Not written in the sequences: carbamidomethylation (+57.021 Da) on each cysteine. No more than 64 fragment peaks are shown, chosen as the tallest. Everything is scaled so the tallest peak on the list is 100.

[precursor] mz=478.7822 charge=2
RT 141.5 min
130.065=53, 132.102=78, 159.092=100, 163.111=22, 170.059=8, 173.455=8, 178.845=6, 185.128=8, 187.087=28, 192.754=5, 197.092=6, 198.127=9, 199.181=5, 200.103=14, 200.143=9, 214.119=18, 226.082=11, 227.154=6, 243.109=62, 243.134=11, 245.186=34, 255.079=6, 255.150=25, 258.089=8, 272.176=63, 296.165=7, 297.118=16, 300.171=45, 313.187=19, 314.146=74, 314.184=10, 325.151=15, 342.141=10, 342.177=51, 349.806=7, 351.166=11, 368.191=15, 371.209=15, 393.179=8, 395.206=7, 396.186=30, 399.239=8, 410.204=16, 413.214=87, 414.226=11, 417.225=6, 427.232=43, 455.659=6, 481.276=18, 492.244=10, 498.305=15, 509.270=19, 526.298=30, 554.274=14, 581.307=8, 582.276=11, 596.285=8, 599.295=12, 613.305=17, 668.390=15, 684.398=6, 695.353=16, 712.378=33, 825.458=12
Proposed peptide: VNQAIWLL (confidence 0.98)
Mods: none
Protein match: Small ribosomal subunit protein uS7 (RPS5, P46782)
Organism: Homo sapiens
Termini: one end was not made by the enzyme
Order not shown by the fragments: V1-N2
What each peak is: {"y(1)": 132.102, "imm(W)": 159.092, "b(2)-NH3": 197.092, "b(2)": 214.119, "y(2)": 245.186, "internal-QAI": 313.187, "internal-NQA": 314.146, "a(3)": 314.184, "b(3)-NH3": 325.151, "b(3)": 342.177, "internal-AIW": 371.209, "b(4)-H2O": 395.206, "b(4)-NH3": 396.186, "b(4)": 413.214, "internal-NQAI": 427.232, "a(5)": 498.305, "b(5)-NH3": 509.270, "b(5)": 526.298, "b(6)-NH3": 695.353, "b(6)": 712.378, "b(7)": 825.458}

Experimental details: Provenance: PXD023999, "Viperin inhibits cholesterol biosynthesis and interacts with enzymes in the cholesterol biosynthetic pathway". The analysed material came from Homo sapiens. Conditions of this sample: strain: HEK293T; material: cells; genotype: 3x-FLAG-viperin overexpression; treatment: anti-FLAG pull-down; extract: anti-FLAG immunoprecipitation. The digestion used trypsin. The fragmentation method was HCD, and the measurements were made on Orbitrap Fusion.